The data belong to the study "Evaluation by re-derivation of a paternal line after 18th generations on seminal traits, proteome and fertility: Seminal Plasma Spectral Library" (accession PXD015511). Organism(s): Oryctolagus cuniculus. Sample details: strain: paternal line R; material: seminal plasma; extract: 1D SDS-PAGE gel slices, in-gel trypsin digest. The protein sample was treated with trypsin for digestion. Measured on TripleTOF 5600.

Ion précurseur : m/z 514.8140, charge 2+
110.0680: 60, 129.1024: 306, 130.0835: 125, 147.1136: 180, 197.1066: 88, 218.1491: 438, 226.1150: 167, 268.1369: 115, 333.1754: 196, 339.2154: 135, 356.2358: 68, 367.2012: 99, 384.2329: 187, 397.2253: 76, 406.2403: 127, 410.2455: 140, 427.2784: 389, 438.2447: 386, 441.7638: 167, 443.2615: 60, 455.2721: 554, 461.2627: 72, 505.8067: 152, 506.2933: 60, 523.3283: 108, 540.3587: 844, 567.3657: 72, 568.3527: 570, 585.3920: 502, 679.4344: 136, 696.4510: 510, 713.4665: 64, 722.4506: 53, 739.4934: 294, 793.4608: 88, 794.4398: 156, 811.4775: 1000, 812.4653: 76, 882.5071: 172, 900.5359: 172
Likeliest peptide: RGAVAIKDAK (confidence 0.99)
Modifications: none
Precursor error: -0.4 ppm
Cleavages seen: 6 of 9
Taxon: Oryctolagus cuniculus
Observed mass: 1027.613 Da
Peak annotations:
110.0680: 60 (?), 129.1024: 306 (y1-H2O), 130.0835: 125 (?), 147.1136: 180 (y1), 197.1066: 88 (b2-NH3), 218.1491: 438 (y2), 226.1150: 167 (?), 268.1369: 115 (b3-NH3), 333.1754: 196 (y3), 339.2154: 135 (?), 356.2358: 68 (?), 367.2012: 99 (?), 384.2329: 187 (b4), 397.2253: 76 (?), 406.2403: 127 (b8++), 410.2455: 140 (?), 427.2784: 389 (a5), 438.2447: 386 (b5-NH3), 441.7638: 167 (b9++), 443.2615: 60 (y4-H2O), 455.2721: 554 (b5), 461.2627: 72 (y4), 505.8067: 152 (precursor-H2O++), 506.2933: 60 (precursor-NH3++), 523.3283: 108 (?), 540.3587: 844 (a6), 567.3657: 72 (?), 568.3527: 570 (b6), 585.3920: 502 (?), 679.4344: 136 (b7-NH3), 696.4510: 510 (b7), 713.4665: 64 (?), 722.4506: 53 (?), 739.4934: 294 (?), 793.4608: 88 (b8-H2O), 794.4398: 156 (b8-NH3), 811.4775: 1000 (b8), 812.4653: 76 (?), 882.5071: 172 (b9), 900.5359: 172 (?)